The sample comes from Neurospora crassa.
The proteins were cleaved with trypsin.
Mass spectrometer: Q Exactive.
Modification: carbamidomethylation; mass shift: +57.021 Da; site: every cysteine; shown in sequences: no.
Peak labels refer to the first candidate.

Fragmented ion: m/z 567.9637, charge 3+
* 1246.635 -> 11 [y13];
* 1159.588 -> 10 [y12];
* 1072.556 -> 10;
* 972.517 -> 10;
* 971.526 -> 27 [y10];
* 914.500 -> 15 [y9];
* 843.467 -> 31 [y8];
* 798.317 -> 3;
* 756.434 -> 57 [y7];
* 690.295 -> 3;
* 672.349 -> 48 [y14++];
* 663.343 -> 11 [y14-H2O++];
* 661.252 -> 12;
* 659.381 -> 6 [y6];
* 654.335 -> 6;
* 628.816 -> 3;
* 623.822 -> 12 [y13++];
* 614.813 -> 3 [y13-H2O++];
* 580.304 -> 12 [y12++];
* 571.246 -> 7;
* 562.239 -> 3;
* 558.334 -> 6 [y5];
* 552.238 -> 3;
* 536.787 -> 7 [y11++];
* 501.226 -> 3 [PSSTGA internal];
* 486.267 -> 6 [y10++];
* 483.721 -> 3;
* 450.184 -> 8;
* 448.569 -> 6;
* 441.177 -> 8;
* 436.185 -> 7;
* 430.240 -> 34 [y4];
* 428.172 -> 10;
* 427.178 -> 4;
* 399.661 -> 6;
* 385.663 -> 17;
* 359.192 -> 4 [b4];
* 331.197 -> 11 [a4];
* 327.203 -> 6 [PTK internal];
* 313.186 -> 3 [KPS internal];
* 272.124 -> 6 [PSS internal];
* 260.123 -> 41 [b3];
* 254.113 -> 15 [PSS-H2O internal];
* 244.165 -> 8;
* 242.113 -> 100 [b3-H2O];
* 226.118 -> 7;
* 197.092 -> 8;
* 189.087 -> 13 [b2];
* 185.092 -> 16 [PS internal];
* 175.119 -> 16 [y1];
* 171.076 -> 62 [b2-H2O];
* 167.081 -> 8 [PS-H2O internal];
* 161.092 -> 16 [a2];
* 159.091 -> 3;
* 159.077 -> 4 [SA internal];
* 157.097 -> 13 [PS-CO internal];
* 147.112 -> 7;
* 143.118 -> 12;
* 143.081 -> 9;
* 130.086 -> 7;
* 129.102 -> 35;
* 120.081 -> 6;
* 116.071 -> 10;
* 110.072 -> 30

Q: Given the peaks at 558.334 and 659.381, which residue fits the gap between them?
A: The gap is 101.047, which matches threonine (T), residue mass 101.048.

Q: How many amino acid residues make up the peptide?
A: 18 residues long.

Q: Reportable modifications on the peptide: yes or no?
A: No.

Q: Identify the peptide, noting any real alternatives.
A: TSAVPSSTGASPTKPSAR (99%)

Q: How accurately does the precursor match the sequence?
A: 0.0 ppm, based on a calculated m/z of 567.9637.

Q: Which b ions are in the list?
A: b2, b3 and b4.

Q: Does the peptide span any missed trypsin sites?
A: Zero missed sites.

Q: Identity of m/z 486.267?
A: m/z 486.267 is y10++: the last 10 residues (GASPTKPSAR), charge 2+.